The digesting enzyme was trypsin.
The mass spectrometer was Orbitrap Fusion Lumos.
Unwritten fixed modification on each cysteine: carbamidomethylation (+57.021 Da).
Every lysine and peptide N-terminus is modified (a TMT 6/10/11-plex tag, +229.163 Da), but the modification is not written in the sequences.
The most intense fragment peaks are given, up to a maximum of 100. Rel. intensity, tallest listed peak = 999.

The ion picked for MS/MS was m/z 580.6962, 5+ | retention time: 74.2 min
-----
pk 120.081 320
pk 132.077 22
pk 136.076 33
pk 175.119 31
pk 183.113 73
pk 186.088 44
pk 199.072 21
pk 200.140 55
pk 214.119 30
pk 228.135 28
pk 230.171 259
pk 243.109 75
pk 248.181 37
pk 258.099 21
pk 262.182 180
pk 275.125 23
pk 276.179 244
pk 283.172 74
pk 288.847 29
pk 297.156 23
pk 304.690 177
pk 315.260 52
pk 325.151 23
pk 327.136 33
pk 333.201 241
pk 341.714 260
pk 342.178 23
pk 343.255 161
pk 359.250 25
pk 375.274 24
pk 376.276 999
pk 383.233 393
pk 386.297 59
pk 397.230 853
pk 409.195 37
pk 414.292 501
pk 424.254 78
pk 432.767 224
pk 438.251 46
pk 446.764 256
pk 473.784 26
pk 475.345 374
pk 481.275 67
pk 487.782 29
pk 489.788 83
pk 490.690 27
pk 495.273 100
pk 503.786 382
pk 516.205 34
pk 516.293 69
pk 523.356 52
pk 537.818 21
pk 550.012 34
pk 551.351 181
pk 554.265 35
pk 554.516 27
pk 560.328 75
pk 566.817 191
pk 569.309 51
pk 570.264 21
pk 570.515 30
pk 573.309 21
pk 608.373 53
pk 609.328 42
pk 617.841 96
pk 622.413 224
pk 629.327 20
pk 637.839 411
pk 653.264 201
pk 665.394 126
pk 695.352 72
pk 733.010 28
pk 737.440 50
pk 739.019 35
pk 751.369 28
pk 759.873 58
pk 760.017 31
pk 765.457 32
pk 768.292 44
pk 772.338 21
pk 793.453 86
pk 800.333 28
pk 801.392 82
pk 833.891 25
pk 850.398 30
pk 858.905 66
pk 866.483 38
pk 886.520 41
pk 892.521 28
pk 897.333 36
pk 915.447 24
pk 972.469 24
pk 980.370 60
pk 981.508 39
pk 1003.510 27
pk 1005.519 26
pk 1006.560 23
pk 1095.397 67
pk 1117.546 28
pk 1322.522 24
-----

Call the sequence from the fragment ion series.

With a charge of 5+, the precursor at m/z 580.6962 amounts to 2898.445 Da as a neutral molecule.

y fragments, read from the C-terminus, starting with one water and one proton (19.018):
y1 376.276: +357.258 = K(+229.16)
y2 475.345: +99.069 = V
y3 622.413: +147.068 = F
y4 737.440: +115.027 = D
y5 866.483: +129.043 = E
y6 981.508: +115.025 = D
From the final y ion to the full peptide (MH+): 1917.94 = an unread stretch

Start at 1.007 (a proton) and follow the b series from the N-terminus:
b1 343.255: +342.248 = L/I with the terminal +229.16
b2 414.292: +71.037 = A
b3 551.351: +137.059 = H
b4 608.373: +57.022 = G
b5 665.394: +57.021 = G
b6 793.453: +128.059 = Q
b7 892.521: +99.068 = V
b8 1006.560: +114.039 = N

Joining the ladders at b 1006.560 and y 981.508: 912.39 = an unread stretch

So far the sequence reads LAHGGQVN[gap 912.39]DEDFVK, with masses in place of the unread parts. Mass does not tell L from I, so L stands for either.

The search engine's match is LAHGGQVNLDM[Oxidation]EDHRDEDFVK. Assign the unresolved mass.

912.39 = LDM[Oxidation]EDHR (calculated 912.376)
Its calculated mass is 2898.434 Da, and the precursor gives 2898.445.

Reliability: very high, 99%
Labelled peaks:
imm F: 120.081
internal GQ: 186.088
internal QV-CO: 200.140
internal VN: 214.119
internal QV: 228.135
cleaved tag: 230.171
internal GGQ: 243.109
b3 2+: 276.179
b4 2+: 304.690
a1: 315.260
b5 2+: 333.201
internal QVN: 342.178
b1: 343.255
y1-NH3: 359.250
y1: 376.276
a2: 386.297
b6 2+: 397.230
internal DHR: 409.195
b2: 414.292
b7-NH3 2+: 438.251
b7 2+: 446.764
y2: 475.345
b8-NH3 2+: 495.273
b8 2+: 503.786
internal RDED: 516.205
a3: 523.356
b3: 551.351
b9 2+: 560.328
y7 2+: 569.309
b4: 608.373
b10-NH3 2+: 609.328
b10 2+: 617.841
y3: 622.413
y8-NH3 2+: 629.327
y8 2+: 637.839
b5: 665.394
y9 2+: 695.352
y4: 737.440
y10 2+: 759.873
b18 3+: 760.017
a6: 765.457
b6: 793.453
y5: 866.483
b7: 892.521
y6: 981.508
b8: 1006.560